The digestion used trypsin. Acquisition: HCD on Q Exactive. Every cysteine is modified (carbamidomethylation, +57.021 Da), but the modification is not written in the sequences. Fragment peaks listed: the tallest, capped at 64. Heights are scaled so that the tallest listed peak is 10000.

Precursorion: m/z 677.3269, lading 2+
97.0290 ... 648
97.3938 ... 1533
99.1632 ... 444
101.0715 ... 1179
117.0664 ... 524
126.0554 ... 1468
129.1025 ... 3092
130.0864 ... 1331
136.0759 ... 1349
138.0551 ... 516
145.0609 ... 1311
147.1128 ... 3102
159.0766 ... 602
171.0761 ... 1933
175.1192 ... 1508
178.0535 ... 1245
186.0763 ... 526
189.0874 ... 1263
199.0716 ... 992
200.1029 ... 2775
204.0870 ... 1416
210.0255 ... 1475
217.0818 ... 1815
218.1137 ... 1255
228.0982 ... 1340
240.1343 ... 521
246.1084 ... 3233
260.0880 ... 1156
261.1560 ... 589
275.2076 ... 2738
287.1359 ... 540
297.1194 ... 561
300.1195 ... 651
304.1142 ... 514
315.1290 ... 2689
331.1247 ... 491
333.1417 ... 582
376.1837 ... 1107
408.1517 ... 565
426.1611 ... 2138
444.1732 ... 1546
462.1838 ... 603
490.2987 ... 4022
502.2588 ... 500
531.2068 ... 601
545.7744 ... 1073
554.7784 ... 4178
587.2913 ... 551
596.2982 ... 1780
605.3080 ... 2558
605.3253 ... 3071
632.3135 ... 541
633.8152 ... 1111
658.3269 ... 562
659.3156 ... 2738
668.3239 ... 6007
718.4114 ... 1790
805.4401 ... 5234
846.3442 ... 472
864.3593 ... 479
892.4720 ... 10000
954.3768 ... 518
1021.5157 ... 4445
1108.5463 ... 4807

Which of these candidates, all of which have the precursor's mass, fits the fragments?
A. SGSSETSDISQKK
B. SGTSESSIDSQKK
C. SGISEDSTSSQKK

Option: B; peptide: SGTSESSIDSQKK.

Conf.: 0.99
Explained peaks:
- 147.11: y1
- 275.21: y2
- 490.30: y4
- 605.33: y5
- 718.41: y6
- 805.44: y7
- 892.47: y8
- 1021.52: y9
- 1108.55: y10
- 554.78: y10^2
- 605.31: y11^2
- 633.82: y12^2
- 145.06: b2
- 246.11: b3
- 333.14: b4
- 462.18: b5
- 864.36: b9
- 129.10: y1-H2O
- 130.09: y1-NH3
- 502.26: y9-H2O^2
- 545.77: y10-H2O^2
- 596.30: y11-H2O^2
- 228.10: b3-H2O
- 315.13: b4-H2O
- 444.17: b5-H2O
- 531.21: b6-H2O
- 846.34: b9-H2O
- 117.07: a2
- 218.11: a3
- 668.32: precursor-H2O^2
- 159.08: int. GT
- 171.08: int. TS-H2O
- 189.09: int. TS
- 199.07: int. SE-H2O
- 217.08: int. SE
- 304.11: int. SES
- 331.12: int. DSQ
- 101.07: immonium Q